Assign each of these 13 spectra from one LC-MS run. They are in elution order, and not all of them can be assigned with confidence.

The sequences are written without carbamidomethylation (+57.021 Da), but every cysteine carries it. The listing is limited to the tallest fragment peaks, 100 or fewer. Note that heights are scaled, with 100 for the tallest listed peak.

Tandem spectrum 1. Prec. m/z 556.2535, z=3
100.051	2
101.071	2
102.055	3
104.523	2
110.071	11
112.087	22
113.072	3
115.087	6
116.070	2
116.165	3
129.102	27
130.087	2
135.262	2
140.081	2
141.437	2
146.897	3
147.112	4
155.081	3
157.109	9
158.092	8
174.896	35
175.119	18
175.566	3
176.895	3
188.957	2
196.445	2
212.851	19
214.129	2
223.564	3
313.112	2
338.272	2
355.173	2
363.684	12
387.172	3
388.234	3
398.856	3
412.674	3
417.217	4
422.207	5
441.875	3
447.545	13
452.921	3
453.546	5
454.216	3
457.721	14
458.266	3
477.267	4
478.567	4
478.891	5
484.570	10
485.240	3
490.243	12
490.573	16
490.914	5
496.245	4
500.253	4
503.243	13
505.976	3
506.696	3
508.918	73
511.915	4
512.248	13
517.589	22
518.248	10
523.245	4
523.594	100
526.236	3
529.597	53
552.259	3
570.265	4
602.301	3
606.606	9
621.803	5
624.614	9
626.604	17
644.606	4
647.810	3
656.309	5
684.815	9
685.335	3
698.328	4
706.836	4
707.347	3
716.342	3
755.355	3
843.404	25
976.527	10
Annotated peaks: 175.119 (y1); 417.217 (y4); 602.301 (y6); 843.404 (y9); 422.207 (y9^2); 500.253 (y10^2); 621.803 (y12^2); 412.674 (b6^2); 157.109 (y1-H2O); 158.092 (y1-NH3); 214.129 (y2-H2O); 656.309 (y13-H3PO4^2); 706.836 (y14-H3PO4^2); 570.265 (b5-H3PO4); 363.684 (b6-H3PO4^2); 523.594 (precursor-H3PO4^3); 101.071 (imm. Q); 102.055 (imm. E); 112.087 (imm. R-NH3)
Candidate: RTS[+79.9663]NERPGSGQGQGR (probable); or RT[+79.9663]SNERPGSGQGQGR (outside chance)
Positional isomers that this scan does not fully resolve.
Modifications: phosphorylation on S3
Calculated monoisotopic mass: 1665.7333 Da
Cleavages seen: 6 of 14
Protein's organism: Homo sapiens

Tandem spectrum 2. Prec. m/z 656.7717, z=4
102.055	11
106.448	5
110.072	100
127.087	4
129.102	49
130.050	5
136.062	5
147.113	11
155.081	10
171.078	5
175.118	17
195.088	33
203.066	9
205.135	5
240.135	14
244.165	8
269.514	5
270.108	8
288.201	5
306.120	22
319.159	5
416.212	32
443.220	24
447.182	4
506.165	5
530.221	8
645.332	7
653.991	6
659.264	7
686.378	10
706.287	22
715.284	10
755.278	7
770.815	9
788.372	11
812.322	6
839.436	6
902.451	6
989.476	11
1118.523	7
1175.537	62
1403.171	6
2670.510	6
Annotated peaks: 147.113 (y1); 319.159 (y3); 416.212 (y4); 788.372 (y8); 443.220 (y9^2); 530.221 (b4); 659.264 (b5); 755.278 (b12^2); 129.102 (y1-H2O); 706.287 (b12-H3PO4^2); 770.815 (b13-H3PO4^2); 270.108 (int. PGD); 102.055 (imm. E)
Candidate: REEDEPEERS[+79.9663]GDETPGSEVPGDK (probable)
Modifications: phosphorylation on S10
Calculated monoisotopic mass: 2623.0559 Da
Cleavages seen: 8 of 22
Protein's organism: Homo sapiens
Further peaks fit a co-eluting peptide: HGESAWNLENR (2+), giving 175.118 (y1); 195.088 (b2); 645.332 (y5); 902.451 (y7); 989.476 (y8); 1118.523 (y9); 1175.537 (y10)

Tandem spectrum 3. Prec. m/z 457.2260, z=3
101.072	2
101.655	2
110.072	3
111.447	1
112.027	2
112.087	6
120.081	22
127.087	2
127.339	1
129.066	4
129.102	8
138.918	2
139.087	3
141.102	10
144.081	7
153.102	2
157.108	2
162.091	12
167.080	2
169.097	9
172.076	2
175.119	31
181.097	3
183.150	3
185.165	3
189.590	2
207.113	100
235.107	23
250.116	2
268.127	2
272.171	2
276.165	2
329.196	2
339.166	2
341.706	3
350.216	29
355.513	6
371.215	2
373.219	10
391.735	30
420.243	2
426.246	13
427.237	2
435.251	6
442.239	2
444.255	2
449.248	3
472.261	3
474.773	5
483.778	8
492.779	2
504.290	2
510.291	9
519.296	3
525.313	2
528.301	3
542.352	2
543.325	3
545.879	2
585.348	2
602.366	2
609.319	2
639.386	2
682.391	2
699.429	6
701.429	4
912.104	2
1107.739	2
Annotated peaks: 175.119 (y1); 602.366 (y5); 699.429 (y6); 350.216 (y6^2); 355.513 (y9^3); 235.107 (b2); 157.108 (y1-H2O); 371.215 (y3-NH3); 472.261 (y4-NH3); 585.348 (y5-NH3); 682.391 (y6-NH3); 341.706 (y6-NH3^2); 391.735 (y7-H3PO4^2); 435.251 (y8-H3PO4^2); 483.778 (y9-H3PO4^2); 519.296 (y10-H3PO4^2); 207.113 (a2); 141.102 (int. AP-CO); 169.097 (int. AP); 525.313 (int. PLTGR); 112.087 (imm. R-NH3); 120.081 (imm. F)
Candidate: SFAPST[+79.9663]PLTGRR (probable); or SFAPS[+79.9663]TPLTGRR (outside chance)
Positional isomers that this scan does not fully resolve.
Modifications: phosphorylation on T6
Calculated monoisotopic mass: 1368.6551 Da
Cleavages seen: 5 of 11
Protein's organism: Homo sapiens

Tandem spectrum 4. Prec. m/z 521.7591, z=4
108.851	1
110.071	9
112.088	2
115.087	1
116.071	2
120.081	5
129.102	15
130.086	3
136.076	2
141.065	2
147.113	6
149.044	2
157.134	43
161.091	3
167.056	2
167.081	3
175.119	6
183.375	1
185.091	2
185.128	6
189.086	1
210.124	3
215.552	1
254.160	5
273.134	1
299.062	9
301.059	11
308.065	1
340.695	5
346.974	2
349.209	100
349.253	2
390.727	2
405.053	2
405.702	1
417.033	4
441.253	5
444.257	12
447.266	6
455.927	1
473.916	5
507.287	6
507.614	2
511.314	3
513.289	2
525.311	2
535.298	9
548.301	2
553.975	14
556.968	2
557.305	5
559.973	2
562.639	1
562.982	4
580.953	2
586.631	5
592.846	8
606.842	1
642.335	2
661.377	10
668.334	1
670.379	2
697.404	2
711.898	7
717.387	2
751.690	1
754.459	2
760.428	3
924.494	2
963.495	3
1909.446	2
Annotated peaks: 175.119 (y1); 444.257 (y4); 697.404 (y6); 349.209 (y6^2); 473.916 (y11^3); 185.128 (b2); 340.695 (y6-NH3^2); 390.727 (y7-H3PO4^2); 447.266 (y8-H3PO4^2); 511.314 (y9-H3PO4^2); 592.846 (y10-H3PO4^2); 661.377 (y11-H3PO4^2); 711.898 (y12-H3PO4^2); 760.428 (y13-H3PO4^2); 157.134 (a2); 254.160 (int. PR); 110.071 (imm. H); 112.088 (imm. R-NH3); 136.076 (imm. Y)
Candidate: ALTT[+79.9663]PTHYKLT[+79.9663]PRPATR (favoured); or ALT[+79.9663]TPTHYKLT[+79.9663]PRPATR (outside chance)
Positional isomers that this scan does not fully resolve.
Protein's organism: Homo sapiens

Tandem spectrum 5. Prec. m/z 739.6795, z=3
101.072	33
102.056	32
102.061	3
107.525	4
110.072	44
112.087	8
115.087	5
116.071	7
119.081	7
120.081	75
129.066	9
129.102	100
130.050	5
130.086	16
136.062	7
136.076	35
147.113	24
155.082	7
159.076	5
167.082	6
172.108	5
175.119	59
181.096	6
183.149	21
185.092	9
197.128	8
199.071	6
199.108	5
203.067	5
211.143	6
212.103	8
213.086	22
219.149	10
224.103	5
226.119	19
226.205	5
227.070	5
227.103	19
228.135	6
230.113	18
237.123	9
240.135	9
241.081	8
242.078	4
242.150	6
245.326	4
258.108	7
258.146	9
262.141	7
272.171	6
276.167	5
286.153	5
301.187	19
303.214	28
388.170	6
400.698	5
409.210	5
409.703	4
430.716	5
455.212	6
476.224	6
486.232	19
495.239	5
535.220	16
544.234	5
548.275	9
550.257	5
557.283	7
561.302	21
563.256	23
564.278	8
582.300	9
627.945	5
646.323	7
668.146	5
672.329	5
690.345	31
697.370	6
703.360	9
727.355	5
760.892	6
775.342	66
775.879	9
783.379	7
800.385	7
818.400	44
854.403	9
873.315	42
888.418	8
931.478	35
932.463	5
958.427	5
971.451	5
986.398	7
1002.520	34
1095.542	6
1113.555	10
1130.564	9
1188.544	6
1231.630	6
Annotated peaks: 175.119 (y1); 303.214 (y2); 561.302 (y4); 690.345 (y5); 818.400 (y6); 409.703 (y6^2); 931.478 (y7); 1002.520 (y8); 1231.630 (y10); 873.315 (b7); 986.398 (b8); 544.234 (b9^2); 672.329 (y5-H2O); 800.385 (y6-H2O); 400.698 (y6-H2O^2); 1113.555 (y9-NH3); 557.283 (y9-NH3^2); 476.224 (b4-H2O); 563.256 (b5-H3PO4); 775.342 (b7-H3PO4); 388.170 (b7-H3PO4^2); 888.418 (b8-H3PO4); 495.239 (b9-H3PO4^2); 535.220 (b9-H2O^2); 101.072 (imm. Q); 102.056 (imm. E); 112.087 (imm. R-NH3); 136.076 (imm. Y)
Candidate: RSYSS[+79.9663]PDITQAIQEEEKR (uncertain); or RSYS[+79.9663]SPDITQAIQEEEKR (outside chance); or RS[+79.9663]YSSPDITQAIQEEEKR (outside chance)
Positional isomers that this scan does not fully resolve.
Protein's organism: Homo sapiens

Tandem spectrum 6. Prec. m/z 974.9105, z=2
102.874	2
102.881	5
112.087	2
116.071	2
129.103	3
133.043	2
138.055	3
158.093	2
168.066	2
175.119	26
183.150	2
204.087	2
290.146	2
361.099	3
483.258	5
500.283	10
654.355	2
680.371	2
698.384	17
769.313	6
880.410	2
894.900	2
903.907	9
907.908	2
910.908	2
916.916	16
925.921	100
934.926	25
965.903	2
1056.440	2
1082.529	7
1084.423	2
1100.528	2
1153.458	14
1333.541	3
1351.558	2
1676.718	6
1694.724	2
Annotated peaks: 175.119 (y1); 290.146 (y2); 500.283 (y4); 698.384 (y6); 769.313 (b6); 158.093 (y1-NH3); 483.258 (y4-NH3); 680.371 (y6-H2O); 1082.529 (y10-H3PO4); 361.099 (b3-H2O); 1153.458 (b10-H3PO4); 1351.558 (b12-H3PO4); 1676.718 (b15-H3PO4); 925.921 (precursor-H3PO4^2); 965.903 (precursor-H2O^2); 112.087 (imm. R-NH3); 133.043 (imm. C(cam))
Candidate: MSCFSRPSMS[+79.9663]PTPLDR (probable)
Modifications: phosphorylation on S10
Calculated monoisotopic mass: 1947.8042 Da
Cleavages seen: 5 of 15
Protein's organism: Homo sapiens

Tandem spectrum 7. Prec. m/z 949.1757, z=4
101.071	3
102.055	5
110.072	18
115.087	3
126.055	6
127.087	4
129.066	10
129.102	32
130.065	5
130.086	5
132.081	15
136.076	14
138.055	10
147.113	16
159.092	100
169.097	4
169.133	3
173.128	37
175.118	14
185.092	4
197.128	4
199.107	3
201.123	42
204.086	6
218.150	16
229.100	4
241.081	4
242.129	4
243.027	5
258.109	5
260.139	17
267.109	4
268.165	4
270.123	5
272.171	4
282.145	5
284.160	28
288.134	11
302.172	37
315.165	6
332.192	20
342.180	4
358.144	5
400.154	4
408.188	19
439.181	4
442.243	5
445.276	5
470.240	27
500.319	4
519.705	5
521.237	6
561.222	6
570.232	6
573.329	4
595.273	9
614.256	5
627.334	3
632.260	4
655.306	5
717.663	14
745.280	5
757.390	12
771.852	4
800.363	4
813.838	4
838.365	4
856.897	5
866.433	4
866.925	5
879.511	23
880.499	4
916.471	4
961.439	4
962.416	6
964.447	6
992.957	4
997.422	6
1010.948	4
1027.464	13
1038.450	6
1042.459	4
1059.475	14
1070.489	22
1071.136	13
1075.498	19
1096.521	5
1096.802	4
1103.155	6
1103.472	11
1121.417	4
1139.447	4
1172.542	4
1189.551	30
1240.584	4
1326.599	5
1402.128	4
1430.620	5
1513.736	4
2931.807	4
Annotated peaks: 147.113 (y1); 218.150 (y2); 332.192 (y3); 445.276 (y4); 573.329 (y5); 1189.551 (y10); 595.273 (y10^2); 1326.599 (y11); 771.852 (y13^2); 856.897 (y15^2); 1075.498 (y19^2); 1240.584 (y23^2); 201.123 (b2); 302.172 (b3); 129.102 (y1-H2O); 130.086 (y1-NH3); 315.165 (y3-NH3); 1172.542 (y10-NH3); 655.306 (y11-NH3^2); 284.160 (b3-H2O); 470.240 (b4-H2O); 813.838 (b16-H2O^2); 173.128 (a2); 129.066 (int. AG); 185.092 (int. PS); 199.107 (int. TP); 258.109 (int. EQ); 260.139 (int. TW-CO); 267.109 (int. EH); 270.123 (int. TW-H2O); 282.145 (int. PPS); 288.134 (int. TW); 745.280 (int. PCETEQ); 101.071 (imm. Q); 102.055 (imm. E); 110.072 (imm. H); 159.092 (imm. W)
Candidate: SLTWPPSGS[+79.9663]PSHAGTTPPENGLSEHPCETEQINAK (uncertain); or SLTWPPS[+79.9663]GSPSHAGTTPPENGLSEHPCETEQINAK (outside chance); or SLTWPPSGSPSHAGTT[+79.9663]PPENGLSEHPCETEQINAK (outside chance); or SLTWPPSGSPS[+79.9663]HAGTTPPENGLSEHPCETEQINAK (outside chance)
Positional isomers that this scan does not fully resolve.
Protein's organism: Homo sapiens

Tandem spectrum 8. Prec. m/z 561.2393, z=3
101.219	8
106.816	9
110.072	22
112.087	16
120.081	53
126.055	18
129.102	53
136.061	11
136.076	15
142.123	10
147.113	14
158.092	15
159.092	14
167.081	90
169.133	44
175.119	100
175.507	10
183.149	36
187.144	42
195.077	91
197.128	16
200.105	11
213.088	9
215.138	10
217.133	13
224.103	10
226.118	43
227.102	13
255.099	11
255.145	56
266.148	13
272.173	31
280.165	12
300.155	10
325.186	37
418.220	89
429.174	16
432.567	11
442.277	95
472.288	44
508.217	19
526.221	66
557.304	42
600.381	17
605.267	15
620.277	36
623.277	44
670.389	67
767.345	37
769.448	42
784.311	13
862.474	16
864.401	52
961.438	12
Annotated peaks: 175.119 (y1); 418.220 (y3); 620.277 (y5); 767.345 (y6); 864.401 (y7); 961.438 (y8); 158.092 (y1-NH3); 429.174 (b5-H3PO4); 526.221 (b6-H3PO4); 623.277 (b7-H3PO4); 112.087 (imm. R-NH3); 120.081 (imm. F); 159.092 (imm. W)
Candidate: SGTNS[+79.9663]PPPPFSDWGR (favoured); or S[+79.9663]GTNSPPPPFSDWGR (outside chance); or SGT[+79.9663]NSPPPPFSDWGR (outside chance)
Positional isomers that this scan does not fully resolve.
Protein's organism: Homo sapiens

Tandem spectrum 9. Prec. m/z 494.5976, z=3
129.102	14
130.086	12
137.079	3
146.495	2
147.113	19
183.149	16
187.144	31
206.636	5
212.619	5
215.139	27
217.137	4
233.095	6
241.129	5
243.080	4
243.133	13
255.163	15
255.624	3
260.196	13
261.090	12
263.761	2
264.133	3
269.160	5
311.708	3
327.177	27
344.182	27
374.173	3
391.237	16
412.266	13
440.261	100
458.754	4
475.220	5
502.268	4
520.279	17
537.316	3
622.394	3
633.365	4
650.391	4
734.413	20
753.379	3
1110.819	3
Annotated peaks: 147.113 (y1); 260.196 (y2); 391.237 (y3); 520.279 (y4); 633.365 (y5); 734.413 (y6); 129.102 (y1-H2O); 130.086 (y1-NH3); 502.268 (y4-H2O); 241.129 (b2-NH3); 327.177 (b3-H3PO4); 440.261 (b4-H3PO4); 537.316 (b5-H3PO4); 269.160 (b5-H3PO4^2); 650.391 (b6-H3PO4); 187.144 (int. IT-CO); 215.139 (int. IT); 233.095 (int. EM-CO); 243.080 (int. EM-H2O); 243.133 (int. IE); 261.090 (int. EM); 344.182 (int. TIE); 374.173 (int. IEM); 475.220 (int. TIEM)
Candidate: TRS[+79.9663]LPITIEMLK (probable); or T[+79.9663]RSLPITIEMLK (outside chance)
Positional isomers that this scan does not fully resolve.
Modifications: phosphorylation on S3
Calculated monoisotopic mass: 1480.7725 Da
Cleavages seen: 6 of 11
Protein's organism: Homo sapiens

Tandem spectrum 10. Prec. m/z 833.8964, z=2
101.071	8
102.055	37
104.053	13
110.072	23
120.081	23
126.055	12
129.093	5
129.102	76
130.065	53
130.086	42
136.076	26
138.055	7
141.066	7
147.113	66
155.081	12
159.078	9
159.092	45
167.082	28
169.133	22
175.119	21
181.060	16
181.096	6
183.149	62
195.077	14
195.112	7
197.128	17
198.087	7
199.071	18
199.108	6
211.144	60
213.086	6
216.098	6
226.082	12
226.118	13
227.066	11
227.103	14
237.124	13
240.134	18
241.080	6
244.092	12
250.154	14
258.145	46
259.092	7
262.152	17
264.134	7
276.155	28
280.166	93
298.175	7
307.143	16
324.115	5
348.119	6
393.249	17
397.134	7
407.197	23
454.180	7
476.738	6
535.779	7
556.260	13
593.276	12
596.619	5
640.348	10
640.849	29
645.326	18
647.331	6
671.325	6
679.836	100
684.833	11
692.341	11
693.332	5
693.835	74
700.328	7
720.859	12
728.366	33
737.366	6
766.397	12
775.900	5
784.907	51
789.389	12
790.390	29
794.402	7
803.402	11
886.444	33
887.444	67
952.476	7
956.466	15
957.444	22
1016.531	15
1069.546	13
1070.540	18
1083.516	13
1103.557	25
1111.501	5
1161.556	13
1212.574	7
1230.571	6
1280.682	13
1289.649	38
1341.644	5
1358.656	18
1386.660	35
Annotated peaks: 147.113 (y1); 276.155 (y2); 407.197 (y3); 593.276 (y4); 803.402 (y6); 1016.531 (y8); 1103.557 (y9); 1289.649 (y10); 645.326 (y10^2); 211.144 (b2); 129.102 (y1-H2O); 130.086 (y1-NH3); 258.145 (y2-H2O); 1358.656 (y11-H3PO4); 679.836 (y11-H3PO4^2); 728.366 (y12-H3PO4^2); 280.166 (b3-H3PO4); 766.397 (b7-H3PO4); 647.331 (b11-H3PO4^2); 183.149 (a2); 784.907 (precursor-H3PO4^2); 102.055 (imm. E); 104.053 (imm. M); 159.092 (imm. W)
Candidate: IPS[+79.9663]WSGRPIWMEK (secure)
Modifications: phosphorylation on S3
Calculated monoisotopic mass: 1665.7738 Da
Cleavages seen: 9 of 12
Protein's organism: Homo sapiens

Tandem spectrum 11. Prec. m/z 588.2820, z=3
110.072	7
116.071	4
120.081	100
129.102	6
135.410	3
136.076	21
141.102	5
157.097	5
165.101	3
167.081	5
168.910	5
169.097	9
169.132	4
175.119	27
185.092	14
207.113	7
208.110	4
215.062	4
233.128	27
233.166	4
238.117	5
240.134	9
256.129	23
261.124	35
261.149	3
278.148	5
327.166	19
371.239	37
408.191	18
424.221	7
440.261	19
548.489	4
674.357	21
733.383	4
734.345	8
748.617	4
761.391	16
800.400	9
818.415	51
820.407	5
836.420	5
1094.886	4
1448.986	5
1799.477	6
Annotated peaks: 175.119 (y1); 371.239 (y3); 185.092 (b2); 256.129 (b3); 327.166 (b4); 424.221 (b5); 734.345 (b7); 440.261 (y4-H3PO4); 674.357 (y6-H3PO4); 761.391 (y7-H3PO4); 818.415 (y8-H3PO4); 167.081 (b2-H2O); 238.117 (b3-H2O); 157.097 (a2); 141.102 (int. PA-CO); 169.097 (int. PA); 233.128 (int. PY-CO); 240.134 (int. PAA); 261.124 (int. PY); 408.191 (int. PYF); 120.081 (imm. F); 136.076 (imm. Y)
Candidate: SPAAPYFLGSSFS[+79.9663]PVR (probable)
Modifications: phosphorylation on S13
Calculated monoisotopic mass: 1761.8127 Da
Cleavages seen: 7 of 15
Protein's organism: Homo sapiens

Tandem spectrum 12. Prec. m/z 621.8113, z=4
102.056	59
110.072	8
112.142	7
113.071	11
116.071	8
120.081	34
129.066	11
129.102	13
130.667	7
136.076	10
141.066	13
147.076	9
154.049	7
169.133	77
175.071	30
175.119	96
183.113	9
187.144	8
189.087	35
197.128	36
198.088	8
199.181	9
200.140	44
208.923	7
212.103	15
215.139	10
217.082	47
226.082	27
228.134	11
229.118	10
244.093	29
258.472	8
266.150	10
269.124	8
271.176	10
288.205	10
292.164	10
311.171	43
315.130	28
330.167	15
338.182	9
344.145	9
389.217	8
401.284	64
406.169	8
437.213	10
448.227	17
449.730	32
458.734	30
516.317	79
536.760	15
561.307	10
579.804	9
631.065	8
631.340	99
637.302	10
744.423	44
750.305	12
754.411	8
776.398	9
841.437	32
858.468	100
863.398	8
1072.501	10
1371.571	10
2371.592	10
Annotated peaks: 175.119 (y1); 288.205 (y2); 401.284 (y3); 516.317 (y4); 631.340 (y5); 744.423 (y6); 858.468 (y7); 175.071 (b2); 271.176 (y2-NH3); 841.437 (y7-NH3); 244.093 (b3-H3PO4); 315.130 (b4-H3PO4); 147.076 (a2); 169.133 (int. PV-CO); 187.144 (int. TI-CO); 197.128 (int. PV); 200.140 (int. IN-CO); 212.103 (int. PN); 215.139 (int. TI); 228.134 (int. IN); 229.118 (int. ID); 311.171 (int. PNV); 344.145 (int. IDD); 448.227 (int. PNVH); 102.056 (imm. E); 110.072 (imm. H)
Candidate: SSS[+79.9663]APNVHINTIEPVNIDDLIR (uncertain); or SSSAPNVHINT[+79.9663]IEPVNIDDLIR (outside chance)
Positional isomers that this scan does not fully resolve.
Protein's organism: Homo sapiens

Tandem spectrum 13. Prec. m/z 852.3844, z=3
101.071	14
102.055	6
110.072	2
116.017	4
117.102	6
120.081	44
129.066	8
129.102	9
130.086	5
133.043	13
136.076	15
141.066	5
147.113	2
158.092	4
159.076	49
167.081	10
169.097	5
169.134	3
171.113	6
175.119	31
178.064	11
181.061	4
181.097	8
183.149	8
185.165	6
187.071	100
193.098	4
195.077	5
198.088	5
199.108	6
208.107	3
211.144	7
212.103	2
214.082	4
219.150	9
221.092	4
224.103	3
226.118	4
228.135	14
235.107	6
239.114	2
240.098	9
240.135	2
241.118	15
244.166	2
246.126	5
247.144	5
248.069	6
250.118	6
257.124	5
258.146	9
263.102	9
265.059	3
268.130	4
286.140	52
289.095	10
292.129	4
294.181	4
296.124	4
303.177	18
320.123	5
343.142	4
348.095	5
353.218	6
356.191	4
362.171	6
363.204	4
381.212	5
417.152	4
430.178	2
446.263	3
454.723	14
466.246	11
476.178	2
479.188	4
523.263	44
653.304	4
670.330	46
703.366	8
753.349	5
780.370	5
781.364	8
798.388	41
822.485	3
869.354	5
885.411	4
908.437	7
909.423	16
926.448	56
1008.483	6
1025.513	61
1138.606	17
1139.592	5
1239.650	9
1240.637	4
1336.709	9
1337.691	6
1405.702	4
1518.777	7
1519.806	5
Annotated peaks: 175.119 (y1); 303.177 (y2); 466.246 (y3); 523.263 (y4); 670.330 (y5); 798.388 (y6); 926.448 (y7); 1025.513 (y8); 1138.606 (y9); 1239.650 (y10); 1336.709 (y11); 187.071 (b2); 286.140 (b3); 158.092 (y1-NH3); 653.304 (y5-NH3); 781.364 (y6-NH3); 909.423 (y7-NH3); 1008.483 (y8-NH3); 703.366 (y12-H3PO4^2); 268.130 (b3-H2O); 159.076 (a2); 258.146 (a3); 171.113 (int. AV); 181.097 (int. PT-H2O); 193.098 (int. GY-CO); 199.108 (int. PT); 219.150 (int. VF-CO); 221.092 (int. GY); 228.135 (int. VQ); 235.107 (int. FD-CO); 247.144 (int. VF); 248.069 (int. SC); 257.124 (int. QQ); 263.102 (int. FD); 265.059 (int. S[+79.9663]P); 292.129 (int. YQ); 320.123 (int. FDG); 356.191 (int. VQQ); 362.171 (int. VFD); 479.188 (int. IS[+79.9663]PT); 101.071 (imm. Q); 120.081 (imm. F); 133.043 (imm. C(cam)); 136.076 (imm. Y)
Candidate: DAVFDGSSCIS[+79.9663]PTIVQQFGYQR (probable)
Modifications: phosphorylation on S11
Calculated monoisotopic mass: 2554.1200 Da
Cleavages seen: 13 of 21
Protein's organism: Homo sapiens

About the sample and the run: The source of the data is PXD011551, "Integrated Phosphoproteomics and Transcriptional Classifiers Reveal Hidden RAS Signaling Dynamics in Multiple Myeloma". This one is from Homo sapiens. Sample conditions: health: multiple myeloma; strain: MM.1S; extract: phosphopeptide enrichment (Fe3+-IMAC). Enzyme: trypsin. The fragmentation method was HCD, and the measurements were made on Q Exactive Plus.